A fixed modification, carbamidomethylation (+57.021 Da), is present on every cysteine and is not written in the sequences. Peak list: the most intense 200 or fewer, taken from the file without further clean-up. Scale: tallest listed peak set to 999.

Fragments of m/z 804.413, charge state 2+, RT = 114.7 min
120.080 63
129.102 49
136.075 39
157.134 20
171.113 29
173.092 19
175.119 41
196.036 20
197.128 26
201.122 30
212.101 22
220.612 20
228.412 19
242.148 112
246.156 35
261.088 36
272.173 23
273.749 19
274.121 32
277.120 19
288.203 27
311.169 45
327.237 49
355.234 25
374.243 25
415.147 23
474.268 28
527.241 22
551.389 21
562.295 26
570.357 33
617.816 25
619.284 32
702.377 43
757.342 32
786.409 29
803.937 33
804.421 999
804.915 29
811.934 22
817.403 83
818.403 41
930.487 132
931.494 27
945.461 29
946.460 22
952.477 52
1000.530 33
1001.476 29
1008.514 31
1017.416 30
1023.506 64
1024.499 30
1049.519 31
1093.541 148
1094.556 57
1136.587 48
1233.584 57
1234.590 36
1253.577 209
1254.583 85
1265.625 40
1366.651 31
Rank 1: IGAICYLDEVVEAR, probability 99%
Modifications: only the fixed ones | Calculated mass: 1606.8025 Da | Order taken from the database: I1-G2, E9-V10, V11-E12
Marked peaks: Y immonium = 136.075; b2 = 171.113; y1 = 175.119; b3 = 242.148; y2 = 246.156; internal IC = 274.121; a4 = 327.237; b4 = 355.234; y4 = 474.268; y6 = 702.377; y7 = 817.403; y7 M+1 = 818.403; y8 = 930.487; y8 M+1 = 931.494; y9 = 1093.541; y10 = 1253.577; y10 M+1 = 1254.583; y11 = 1366.651

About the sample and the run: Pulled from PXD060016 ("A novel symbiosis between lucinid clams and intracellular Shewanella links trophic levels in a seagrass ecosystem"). Gill proteins extracted in SDT buffer and digested with trypsin by FASP; 800 ng of peptides separated on a 75 cm C18 column with a 140 min gradient; Q Exactive HF data-dependent top-15 HCD acquisition. The sample: organism: Loripes orbiculatus with symbionts (Candidatus Thiodiazotropha taylori, Shewanella sp.); material: gill tissue; setting: intertidal seagrass sediment. Proteins were digested with trypsin. Spectra from Q Exactive HF, fragmentation method HCD.